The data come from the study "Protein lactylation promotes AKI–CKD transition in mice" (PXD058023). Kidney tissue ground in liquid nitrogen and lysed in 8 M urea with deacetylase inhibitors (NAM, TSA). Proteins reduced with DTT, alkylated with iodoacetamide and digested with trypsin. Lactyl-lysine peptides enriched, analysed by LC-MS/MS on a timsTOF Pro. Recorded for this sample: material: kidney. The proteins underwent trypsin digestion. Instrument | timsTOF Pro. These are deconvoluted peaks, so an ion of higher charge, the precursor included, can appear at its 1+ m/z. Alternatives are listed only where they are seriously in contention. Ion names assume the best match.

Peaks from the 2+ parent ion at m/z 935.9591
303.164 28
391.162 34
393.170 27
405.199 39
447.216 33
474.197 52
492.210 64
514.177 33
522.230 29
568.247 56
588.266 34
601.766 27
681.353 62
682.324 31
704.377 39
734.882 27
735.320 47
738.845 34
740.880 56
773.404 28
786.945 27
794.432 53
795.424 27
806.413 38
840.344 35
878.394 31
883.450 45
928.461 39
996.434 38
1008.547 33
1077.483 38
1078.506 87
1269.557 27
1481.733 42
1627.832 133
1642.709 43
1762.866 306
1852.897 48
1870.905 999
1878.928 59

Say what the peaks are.
b3 = 391.162, y3 = 405.199, b4-H2O = 474.197, b4 = 492.210, y5 = 681.353, y11^2 = 740.880, y6 = 794.432, y7 = 1008.547, b8 = 1077.483, y12 = 1627.832, precursor = 1870.905

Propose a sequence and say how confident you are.
DQFTDQQK[hydroxyisobutyryl]LIYEEK
Probability correct: 0.90

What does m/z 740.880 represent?
Peak at m/z 740.880, assigned y11^2: the last 11 residues (TDQQKLIYEEK), charge 2+.

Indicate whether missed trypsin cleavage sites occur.
There are none.

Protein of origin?
Unconventional myosin-Ib (Myo1b, P46735), residues 899 to 912.